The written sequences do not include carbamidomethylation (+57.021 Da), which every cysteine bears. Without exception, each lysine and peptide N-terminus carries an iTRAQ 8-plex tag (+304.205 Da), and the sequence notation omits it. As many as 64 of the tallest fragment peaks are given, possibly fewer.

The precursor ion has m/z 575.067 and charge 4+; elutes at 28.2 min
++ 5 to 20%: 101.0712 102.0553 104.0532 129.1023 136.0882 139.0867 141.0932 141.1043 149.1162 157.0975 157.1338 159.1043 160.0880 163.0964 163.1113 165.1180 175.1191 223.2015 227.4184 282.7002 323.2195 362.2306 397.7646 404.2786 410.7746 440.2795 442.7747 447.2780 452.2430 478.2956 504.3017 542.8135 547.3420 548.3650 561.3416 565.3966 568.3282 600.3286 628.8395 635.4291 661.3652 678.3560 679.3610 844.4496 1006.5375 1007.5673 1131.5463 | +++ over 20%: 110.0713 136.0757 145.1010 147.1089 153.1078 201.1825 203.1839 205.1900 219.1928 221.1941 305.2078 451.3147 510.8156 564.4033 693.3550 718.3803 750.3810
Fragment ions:
  451.3147 y1 +K
  564.4033 y2 +I
  282.7002 y2^2
  635.4291 y3 +A
  452.2430 b1 +M[Oxidation]
  442.7747 b2^2 +K
  478.2956 b3^2 +A
  542.8135 b4^2 +E
  600.3286 b5^2 +D
  628.8395 b6^2 +G
  693.3550 b7^2 +E
  750.3810 b8^2 +N
  102.0553 imm E
  104.0532 imm M
  136.0757 imm Y
  305.2078 intact tag
ID: M[Oxidation]KAEDGENYAIK (0.99)
PTMs: oxidation on M1
Chemical formula: C79[13C]21H165N24[15N]3O31S
Share of listed intensity explained: 34%
Bond coverage: 11 of 11
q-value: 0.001
Organism: Capra hircus
Residues the ladder does not order: none

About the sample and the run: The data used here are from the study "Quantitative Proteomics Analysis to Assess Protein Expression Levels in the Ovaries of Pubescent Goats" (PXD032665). Organism(s): Capra hircus. The study compares ovarian protein abundance between prepubertal and pubertal goats of an indigenous breed to find proteins linked to puberty onset. Left ovaries from three prepubertal and three pubertal goats were labelled with iTRAQ, pooled and analysed together by LC-MS/MS. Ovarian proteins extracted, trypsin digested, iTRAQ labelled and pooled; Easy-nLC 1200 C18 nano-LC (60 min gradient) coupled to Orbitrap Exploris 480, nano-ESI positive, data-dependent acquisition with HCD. Experimental condition: strain: Anhui white goat; material: ovary; itraq mix: prepubertal and pubertal ovaries. Proteins were subjected to digestion with trypsin.